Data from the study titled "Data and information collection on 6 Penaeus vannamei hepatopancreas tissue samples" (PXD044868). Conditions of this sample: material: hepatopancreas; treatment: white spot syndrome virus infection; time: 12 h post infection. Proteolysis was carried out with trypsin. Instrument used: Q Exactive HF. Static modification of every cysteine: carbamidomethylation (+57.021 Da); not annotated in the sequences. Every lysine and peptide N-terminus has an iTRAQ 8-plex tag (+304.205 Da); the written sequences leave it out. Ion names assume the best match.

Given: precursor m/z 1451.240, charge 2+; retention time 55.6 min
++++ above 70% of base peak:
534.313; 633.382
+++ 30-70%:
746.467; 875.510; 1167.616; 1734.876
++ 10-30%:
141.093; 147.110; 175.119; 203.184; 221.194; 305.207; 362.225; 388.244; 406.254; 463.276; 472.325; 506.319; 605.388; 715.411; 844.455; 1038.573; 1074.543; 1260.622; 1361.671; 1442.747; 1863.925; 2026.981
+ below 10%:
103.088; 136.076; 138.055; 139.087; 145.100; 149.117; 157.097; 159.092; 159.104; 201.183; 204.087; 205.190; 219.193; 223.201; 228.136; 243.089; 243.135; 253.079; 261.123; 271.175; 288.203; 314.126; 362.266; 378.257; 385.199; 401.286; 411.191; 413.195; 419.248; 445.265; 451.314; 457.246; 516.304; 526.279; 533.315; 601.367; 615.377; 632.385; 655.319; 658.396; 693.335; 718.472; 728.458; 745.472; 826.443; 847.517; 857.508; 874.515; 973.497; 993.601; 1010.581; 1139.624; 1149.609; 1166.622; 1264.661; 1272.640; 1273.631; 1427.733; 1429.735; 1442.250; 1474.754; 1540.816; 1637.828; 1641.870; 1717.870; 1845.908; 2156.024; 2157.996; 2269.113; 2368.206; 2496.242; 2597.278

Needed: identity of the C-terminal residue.
It is arginine (R).

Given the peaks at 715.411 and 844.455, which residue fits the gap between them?
They sit 129.044 apart, and that matches glutamate (E) (residue mass 129.043).

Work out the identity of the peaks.
534.313 b3 | 633.382 b4 | 875.510 b6 | 1734.876 y15 | 746.467 b5 | 1167.616 b8 | 406.254 b1 | 463.276 b2 | 715.411 y7 | 1038.573 b7 | 506.319 a3 | 1361.671 y12 | 175.119 y1 | 472.325 y4 | 844.455 y8 | 1074.543 y10 | 1442.747 precursor-NH3^2+ | 2026.981 y17 | 1863.925 y16 | 1260.622 y11 | 2269.113 y19 | 2156.024 y18 | 847.517 a6 | 445.265 b2-H2O | 973.497 y9 | 1474.754 y13 | 1442.250 precursor-H2O^2+ | 516.304 b3-H2O | 1010.581 a7 | 615.377 b4-H2O | 288.203 y2 | 1139.624 a8 | 718.472 a5 | 857.508 b6-H2O | 2496.242 y22 | 1427.733 b10 | 1149.609 b8-H2O | 1540.816 b11 | 658.396 y6 | 401.286 y3 | 136.076 immonium Y | 271.175 y2-NH3 | 2368.206 y20 | 728.458 b5-H2O | 1637.828 y14 | 1845.908 y16-H2O | 261.123 internal PY | 1264.661 b9 | 159.092 immonium W | 1717.870 y15-NH3 | 601.367 y5 | 228.136 internal GAV | 243.135 internal LE | 1641.870 b12 | 826.443 y8-H2O

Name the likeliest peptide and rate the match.
TGAVLEYEPYITWTEEGGEAILR
Confidence in the match: high
Close rivals: none